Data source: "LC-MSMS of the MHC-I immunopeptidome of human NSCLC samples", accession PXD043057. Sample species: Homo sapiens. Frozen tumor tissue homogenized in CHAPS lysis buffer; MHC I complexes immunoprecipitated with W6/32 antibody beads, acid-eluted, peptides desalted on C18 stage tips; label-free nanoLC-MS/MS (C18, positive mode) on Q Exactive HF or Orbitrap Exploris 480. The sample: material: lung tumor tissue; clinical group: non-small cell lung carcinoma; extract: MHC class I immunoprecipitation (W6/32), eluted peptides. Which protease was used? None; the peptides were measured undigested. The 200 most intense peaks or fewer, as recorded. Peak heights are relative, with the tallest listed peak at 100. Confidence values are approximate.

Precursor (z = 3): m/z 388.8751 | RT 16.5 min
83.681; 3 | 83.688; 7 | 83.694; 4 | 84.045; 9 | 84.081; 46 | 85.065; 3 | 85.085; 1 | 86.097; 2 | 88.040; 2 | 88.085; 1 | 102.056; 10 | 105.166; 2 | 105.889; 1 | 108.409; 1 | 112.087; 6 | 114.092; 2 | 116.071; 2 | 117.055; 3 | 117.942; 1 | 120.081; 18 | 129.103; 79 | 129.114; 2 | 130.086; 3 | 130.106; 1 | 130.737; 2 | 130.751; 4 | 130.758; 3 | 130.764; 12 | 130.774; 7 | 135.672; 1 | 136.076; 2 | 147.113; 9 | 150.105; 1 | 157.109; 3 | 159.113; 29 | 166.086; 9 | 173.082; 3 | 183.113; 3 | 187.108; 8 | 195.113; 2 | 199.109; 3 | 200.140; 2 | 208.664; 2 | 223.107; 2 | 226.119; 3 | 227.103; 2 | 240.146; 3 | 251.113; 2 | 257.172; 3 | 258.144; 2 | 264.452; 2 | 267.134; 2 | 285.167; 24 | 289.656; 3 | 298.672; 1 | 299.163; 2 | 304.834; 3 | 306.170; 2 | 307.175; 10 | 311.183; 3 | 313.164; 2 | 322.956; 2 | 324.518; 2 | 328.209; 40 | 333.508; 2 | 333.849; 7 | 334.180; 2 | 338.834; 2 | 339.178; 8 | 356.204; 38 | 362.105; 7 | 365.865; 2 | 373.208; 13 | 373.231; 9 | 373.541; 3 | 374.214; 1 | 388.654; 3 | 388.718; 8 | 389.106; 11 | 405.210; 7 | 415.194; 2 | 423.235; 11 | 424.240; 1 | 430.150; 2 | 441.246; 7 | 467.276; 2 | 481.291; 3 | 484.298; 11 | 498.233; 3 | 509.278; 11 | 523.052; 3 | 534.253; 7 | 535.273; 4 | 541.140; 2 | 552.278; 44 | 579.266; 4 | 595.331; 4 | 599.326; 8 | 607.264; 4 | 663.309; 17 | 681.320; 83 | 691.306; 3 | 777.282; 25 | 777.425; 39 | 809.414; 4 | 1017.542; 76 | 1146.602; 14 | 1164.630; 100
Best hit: RQAKEERTF (very strong)
Calculated mass: 1163.6047 Da; Precursor mass error: -1.1 ppm; Share of listed intensity explained: 39%; Backbone bonds with an ion: 7 of 8; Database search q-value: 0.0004; Precursor neutral mass: 1163.603 Da; Residues the ladder does not order: R1-Q2
Fragment ions:
y(1)	166.086
y(2)	267.134
y(3)	423.235
y(4)	552.278
y(5)	681.320
y(6)	809.414
y(6)++	405.210
b(2)	285.167
b(3)	356.204
b(4)	484.298
b(5)++	307.175
y(5)-H2O	663.309
b(3)-NH3	339.178
b(4)-NH3	467.276
b(5)-H2O	595.331
a(1)	129.114
a(2)	257.172
a(3)	328.209
EER internal	415.194
imm E-H2O	84.045
imm K-NH3	84.081
imm E	102.056
imm R-NH3	112.087
imm F	120.081
imm K-NH3 iso1	85.085
y(3) iso1	424.240